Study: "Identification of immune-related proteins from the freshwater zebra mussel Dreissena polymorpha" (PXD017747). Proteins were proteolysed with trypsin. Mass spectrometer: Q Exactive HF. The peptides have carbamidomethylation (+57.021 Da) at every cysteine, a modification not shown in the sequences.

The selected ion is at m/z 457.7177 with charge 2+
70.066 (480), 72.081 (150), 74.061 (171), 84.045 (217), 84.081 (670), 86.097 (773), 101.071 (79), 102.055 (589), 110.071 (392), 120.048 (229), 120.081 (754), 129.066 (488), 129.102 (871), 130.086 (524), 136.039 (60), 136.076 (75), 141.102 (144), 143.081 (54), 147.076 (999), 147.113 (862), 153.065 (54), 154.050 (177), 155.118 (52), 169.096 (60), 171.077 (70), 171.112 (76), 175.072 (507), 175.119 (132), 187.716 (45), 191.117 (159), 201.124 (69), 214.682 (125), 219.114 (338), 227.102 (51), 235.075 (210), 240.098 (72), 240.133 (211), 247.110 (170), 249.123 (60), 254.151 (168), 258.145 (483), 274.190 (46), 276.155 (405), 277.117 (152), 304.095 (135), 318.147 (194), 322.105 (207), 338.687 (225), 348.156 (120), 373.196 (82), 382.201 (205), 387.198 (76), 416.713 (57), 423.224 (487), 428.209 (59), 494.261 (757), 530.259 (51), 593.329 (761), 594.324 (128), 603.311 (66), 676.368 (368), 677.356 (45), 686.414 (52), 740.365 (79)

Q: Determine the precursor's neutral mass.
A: With 1.00728 as the proton mass, (m/z − 1.00728) × 2 = 913.421 Da.

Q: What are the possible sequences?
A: SSM[Oxidation]VAFEK
Posterior probability: 0.99

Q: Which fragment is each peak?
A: 72.081: immonium V, 84.045: immonium E-H2O, 84.081: immonium K-NH3, 102.055: immonium E, 120.081: immonium F, 129.102: y1-H2O, 130.086: y1-NH3, 147.076: a2, 147.113: y1, 171.112: VA internal, 175.072: b2, 191.117: AF-CO internal, 219.114: AF internal, 235.075: SM[Oxidation] internal, 247.110: M[Oxidation]V internal, 249.123: FE-CO internal, 258.145: y2-H2O, 276.155: y2, 277.117: FE internal, 304.095: b3-H2O, 318.147: M[Oxidation]VA internal, 322.105: b3, 348.156: AFE internal, 423.224: y3, 494.261: y4, 593.329: y5, 676.368: y6-CH4SO, 740.365: y6

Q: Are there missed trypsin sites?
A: It has none.

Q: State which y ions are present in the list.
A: y1, y2, y3, y4, y5 and y6.